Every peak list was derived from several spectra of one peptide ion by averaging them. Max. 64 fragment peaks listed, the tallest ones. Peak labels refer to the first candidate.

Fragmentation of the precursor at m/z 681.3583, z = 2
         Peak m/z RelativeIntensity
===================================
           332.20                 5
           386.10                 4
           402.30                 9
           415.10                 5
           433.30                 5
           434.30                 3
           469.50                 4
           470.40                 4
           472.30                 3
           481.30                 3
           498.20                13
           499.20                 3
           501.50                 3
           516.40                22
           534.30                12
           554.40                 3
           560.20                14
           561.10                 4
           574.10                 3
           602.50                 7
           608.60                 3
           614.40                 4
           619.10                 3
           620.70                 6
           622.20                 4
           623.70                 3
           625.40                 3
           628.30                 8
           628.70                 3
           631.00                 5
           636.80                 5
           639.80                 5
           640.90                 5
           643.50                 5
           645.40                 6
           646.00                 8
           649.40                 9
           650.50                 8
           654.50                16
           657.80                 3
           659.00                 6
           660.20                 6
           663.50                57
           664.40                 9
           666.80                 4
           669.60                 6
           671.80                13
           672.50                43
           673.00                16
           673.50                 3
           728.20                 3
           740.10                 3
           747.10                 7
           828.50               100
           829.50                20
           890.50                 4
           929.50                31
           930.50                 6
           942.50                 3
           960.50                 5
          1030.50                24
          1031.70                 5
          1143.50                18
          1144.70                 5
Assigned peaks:
mz,ion
402.30,y3
501.50,y4
602.50,y5
828.50,y7
929.50,y8
1030.50,y9
646.00,y11++
332.20,b3
433.30,b4
534.30,b5
960.50,b9
942.50,b9-H2O
672.50,precursor-H2O++
829.50,y7 iso1
930.50,y8 iso1
1031.70,y9 iso1
Sequence: AM(+15.99)LTTPETVNLR
Match confidence: near certain
Modifications: oxidation on M2; Chemical formula: C57H100N16O20S; Intensity explained: 45%; Bonds covered: 7 of 11; Taxon: Schizosaccharomyces pombe; Stretches of unproven order: M2-L3, P6-E7, N10-R12

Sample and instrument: Biological source: Schizosaccharomyces pombe. Fragmentation used: CID. Fragment m/z values are accurate only to about 0.5.